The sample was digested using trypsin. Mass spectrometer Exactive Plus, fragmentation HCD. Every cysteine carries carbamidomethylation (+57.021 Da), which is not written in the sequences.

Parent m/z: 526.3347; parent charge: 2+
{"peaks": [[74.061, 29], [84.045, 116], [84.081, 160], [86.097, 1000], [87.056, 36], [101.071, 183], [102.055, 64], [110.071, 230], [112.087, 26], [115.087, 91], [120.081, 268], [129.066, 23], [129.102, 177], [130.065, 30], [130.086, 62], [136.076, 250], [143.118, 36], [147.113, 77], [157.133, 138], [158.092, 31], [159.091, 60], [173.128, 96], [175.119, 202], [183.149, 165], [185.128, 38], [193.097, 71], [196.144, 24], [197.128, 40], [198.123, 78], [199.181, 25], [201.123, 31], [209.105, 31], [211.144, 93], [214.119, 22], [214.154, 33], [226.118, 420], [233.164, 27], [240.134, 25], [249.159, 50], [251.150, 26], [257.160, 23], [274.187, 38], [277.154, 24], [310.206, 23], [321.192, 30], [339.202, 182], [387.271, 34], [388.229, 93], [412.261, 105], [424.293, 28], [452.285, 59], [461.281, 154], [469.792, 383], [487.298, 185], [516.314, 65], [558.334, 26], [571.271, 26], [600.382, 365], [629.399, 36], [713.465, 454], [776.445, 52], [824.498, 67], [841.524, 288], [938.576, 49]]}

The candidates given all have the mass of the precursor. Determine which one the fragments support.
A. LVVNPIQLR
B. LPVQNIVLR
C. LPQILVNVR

Candidate C. b and y ions matched: 3 for A, 6 for B and 12 for C.

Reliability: very high
Peak annotations:
175.119  y1+ +R
274.187  y2+ +V
388.229  y3+ +N
487.298  y4+ +V
600.382  y5+ +L
713.465  y6+ +I
841.524  y7+ +Q
938.576  y8+ +P
469.792  y8++
211.144  b2+ +LP
339.202  b3+ +Q
452.285  b4+ +I
158.092  y1-NH3+
257.160  y2-NH3+
824.498  y7-NH3+
461.281  y8-NH3++
321.192  b3-H2O+
183.149  a2+
424.293  a4+
198.123  internal PQ-CO
214.119  internal VN
226.118  internal PQ
84.045  imm Q-NH3
86.097  imm L/I
87.056  imm N
101.071  imm Q
112.087  imm R-NH3